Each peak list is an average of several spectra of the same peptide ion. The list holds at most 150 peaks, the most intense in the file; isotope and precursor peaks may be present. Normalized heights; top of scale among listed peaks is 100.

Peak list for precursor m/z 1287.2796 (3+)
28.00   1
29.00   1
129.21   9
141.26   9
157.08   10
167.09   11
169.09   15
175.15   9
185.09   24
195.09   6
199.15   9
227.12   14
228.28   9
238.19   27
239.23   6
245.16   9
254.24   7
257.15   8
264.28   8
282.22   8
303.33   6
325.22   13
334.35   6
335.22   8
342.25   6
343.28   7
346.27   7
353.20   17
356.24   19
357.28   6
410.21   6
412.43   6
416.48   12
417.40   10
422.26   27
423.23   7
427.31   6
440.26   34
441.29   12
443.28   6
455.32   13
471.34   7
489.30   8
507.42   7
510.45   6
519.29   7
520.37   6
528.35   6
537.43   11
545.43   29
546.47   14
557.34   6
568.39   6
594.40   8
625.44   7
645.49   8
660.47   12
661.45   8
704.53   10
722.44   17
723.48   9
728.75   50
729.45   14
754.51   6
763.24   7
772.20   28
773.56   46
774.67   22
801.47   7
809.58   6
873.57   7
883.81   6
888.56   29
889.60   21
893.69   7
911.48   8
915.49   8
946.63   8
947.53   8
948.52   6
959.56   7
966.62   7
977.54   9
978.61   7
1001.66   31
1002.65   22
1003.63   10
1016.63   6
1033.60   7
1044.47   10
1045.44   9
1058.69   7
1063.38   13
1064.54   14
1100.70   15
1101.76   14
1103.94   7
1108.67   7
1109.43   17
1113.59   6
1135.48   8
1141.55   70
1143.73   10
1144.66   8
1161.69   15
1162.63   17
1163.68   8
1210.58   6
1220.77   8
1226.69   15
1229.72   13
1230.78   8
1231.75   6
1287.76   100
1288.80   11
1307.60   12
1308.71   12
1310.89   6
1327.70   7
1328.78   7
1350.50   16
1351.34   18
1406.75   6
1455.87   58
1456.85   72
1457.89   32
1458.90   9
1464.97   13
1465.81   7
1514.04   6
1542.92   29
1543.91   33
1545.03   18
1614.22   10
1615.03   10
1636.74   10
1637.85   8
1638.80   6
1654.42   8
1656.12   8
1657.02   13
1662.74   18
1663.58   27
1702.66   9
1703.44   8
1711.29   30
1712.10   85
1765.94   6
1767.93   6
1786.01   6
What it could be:
- PSPASPPPSQSQPEDEDLTDELSPEEVIDLDEIRK, 99%
Chemical formula: C164H259N41O66
Theoretical neutral mass: 3858.8171 Da
Matched intensity: 35%
Protein match: UDP-N-acetylmuramoyl-L-alanyl-D-glutamate--2,6-diaminopimelate ligase MurE homolog, chloroplastic (MURE, K7WCC7)
Organism: Zea mays
Identified fragments: 129.21 y1-H2O; 185.09 b2; 254.24 a3; 264.28 b3-H2O or y4-H2O 2+; 282.22 b3; 303.33 y2; 325.22 a4; 335.22 b4-H2O; 353.20 b4; 416.48 y3; 422.26 b5-H2O; 423.23 b5-H2O M+1; 440.26 b5; 441.29 b5 M+1; 528.35 y4-NH3; 537.43 b6; 545.43 y4; 546.47 y4 M+1; 660.47 y5; 728.75 y12 2+; 772.20 y13 2+; 773.56 y6; 774.67 y6 M+1; 888.56 y7; 889.60 y7 M+1; 946.63 b10; 1001.66 y8; 1002.65 y8 M+1; 1016.63 b11-NH3; 1033.60 b11; 1100.70 y9; 1161.69 b12; 1229.72 y10; 1230.78 y10 M+1; 1350.50 y23 2+; 1455.87 y12; 1542.92 y13; 1711.29 y30 2+; 1767.93 y15-NH3

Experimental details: The analysed material came from Zea mays. MS/MS fragmentation: HCD. The fragment scans are low resolution (about ±0.5 m/z).